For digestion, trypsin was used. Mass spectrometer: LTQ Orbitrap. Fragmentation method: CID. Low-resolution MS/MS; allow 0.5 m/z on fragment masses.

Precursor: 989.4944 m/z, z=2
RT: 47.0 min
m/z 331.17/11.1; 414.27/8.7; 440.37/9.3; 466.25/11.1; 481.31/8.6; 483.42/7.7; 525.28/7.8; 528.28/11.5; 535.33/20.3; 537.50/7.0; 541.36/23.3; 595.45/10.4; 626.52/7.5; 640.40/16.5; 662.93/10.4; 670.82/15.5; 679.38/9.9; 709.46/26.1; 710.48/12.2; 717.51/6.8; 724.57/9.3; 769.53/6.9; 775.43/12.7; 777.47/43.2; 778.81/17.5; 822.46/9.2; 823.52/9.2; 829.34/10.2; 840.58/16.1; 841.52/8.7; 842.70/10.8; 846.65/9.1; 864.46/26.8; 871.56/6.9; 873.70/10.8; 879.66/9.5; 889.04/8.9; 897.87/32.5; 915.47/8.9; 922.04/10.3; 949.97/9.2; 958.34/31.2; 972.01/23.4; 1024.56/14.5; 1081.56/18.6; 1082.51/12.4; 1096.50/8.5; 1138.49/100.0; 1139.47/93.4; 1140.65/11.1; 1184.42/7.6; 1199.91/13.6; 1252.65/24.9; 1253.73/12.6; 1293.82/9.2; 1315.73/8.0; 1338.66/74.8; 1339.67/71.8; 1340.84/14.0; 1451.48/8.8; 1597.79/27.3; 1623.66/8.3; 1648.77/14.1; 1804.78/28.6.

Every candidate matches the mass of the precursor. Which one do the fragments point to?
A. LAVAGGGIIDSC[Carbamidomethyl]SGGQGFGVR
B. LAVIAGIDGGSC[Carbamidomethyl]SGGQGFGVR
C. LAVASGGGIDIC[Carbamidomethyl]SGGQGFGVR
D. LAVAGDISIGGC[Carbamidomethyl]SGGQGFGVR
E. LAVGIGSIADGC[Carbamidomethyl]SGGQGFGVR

Answer: D
The matched b and y ions number 10 for A, 11 for B, 12 for C, 17 for D and 10 for E.

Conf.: firm
Fragment ions: 331.17 = y3 | 535.33 = y5 | 541.36 = y11(2+) | 626.52 = y13(2+) | 640.40 = b7 | 709.46 = b8-H2O | 710.48 = b8-H2O M+1 | 717.51 = y15-H2O(2+) | 777.47 = y8 | 822.46 = b9-H2O | 840.58 = b9 | 841.52 = b9 M+1 | 864.46 = y9 | 897.87 = y19(2+) | 1024.56 = y10 | 1081.56 = y11 | 1082.51 = y11 M+1 | 1096.50 = b12-H2O | 1138.49 = y12 | 1315.73 = b15 | 1338.66 = y14 | 1339.67 = y14 M+1 | 1623.66 = y17